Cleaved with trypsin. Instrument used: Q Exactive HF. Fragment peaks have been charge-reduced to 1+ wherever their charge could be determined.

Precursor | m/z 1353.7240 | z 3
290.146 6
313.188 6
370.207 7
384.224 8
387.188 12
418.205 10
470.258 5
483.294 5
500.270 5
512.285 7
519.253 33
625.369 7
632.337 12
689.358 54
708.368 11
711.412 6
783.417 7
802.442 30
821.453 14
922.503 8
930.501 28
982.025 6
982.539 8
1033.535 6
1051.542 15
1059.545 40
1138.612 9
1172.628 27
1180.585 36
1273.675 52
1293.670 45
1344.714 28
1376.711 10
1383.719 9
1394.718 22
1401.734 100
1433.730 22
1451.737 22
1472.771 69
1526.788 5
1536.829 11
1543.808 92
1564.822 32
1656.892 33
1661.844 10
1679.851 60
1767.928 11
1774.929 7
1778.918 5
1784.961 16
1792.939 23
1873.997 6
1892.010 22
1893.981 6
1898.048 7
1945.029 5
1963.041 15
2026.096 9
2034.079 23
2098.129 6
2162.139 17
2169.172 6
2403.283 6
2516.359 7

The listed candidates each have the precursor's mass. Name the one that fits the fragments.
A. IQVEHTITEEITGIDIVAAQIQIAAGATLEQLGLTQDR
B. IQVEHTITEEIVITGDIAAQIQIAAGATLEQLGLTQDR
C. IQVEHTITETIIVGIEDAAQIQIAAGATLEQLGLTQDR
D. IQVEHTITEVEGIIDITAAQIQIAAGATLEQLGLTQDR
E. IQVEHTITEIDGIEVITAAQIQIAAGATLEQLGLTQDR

Option A, IQVEHTITEEITGIDIVAAQIQIAAGATLEQLGLTQDR. Per candidate, the matched b and y ions number 37 for A, 33 for B, 30 for C, 30 for D and 30 for E.

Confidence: 99%
Fragment ions:
mz,ion
290.146,y_2
418.205,y_3
519.253,y_4
632.337,y_5
689.358,y_6
802.442,y_7
930.501,y_8
1059.545,y_9
1172.628,y_10
1273.675,y_11
1344.714,y_12
1401.734,y_13
1472.771,y_14
1543.808,y_15
1656.892,y_16
1784.961,y_17
1898.048,y_18
2026.096,y_19
470.258,b_4
708.368,b_6
821.453,b_7
922.503,b_8
1051.542,b_9
1180.585,b_10
1293.670,b_11
1394.718,b_12
1451.737,b_13
1564.822,b_14
1679.851,b_15
1792.939,b_16
1892.010,b_17
1963.041,b_18
982.025,b_18 2+
2034.079,b_19
2162.139,b_20
2403.283,b_22
2516.359,b_23
1383.719,y_13-H2O
1526.788,y_15-NH3
1767.928,y_17-NH3
1033.535,b_9-H2O
1376.711,b_12-H2O
1433.730,b_13-H2O
1661.844,b_15-H2O
1774.929,b_16-H2O
1873.997,b_17-H2O
1945.029,b_18-H2O
1536.829,a_14
313.188,internal AQI
370.207,internal QIQ
384.224,internal AAQI
387.188,internal TGID
483.294,internal QIQI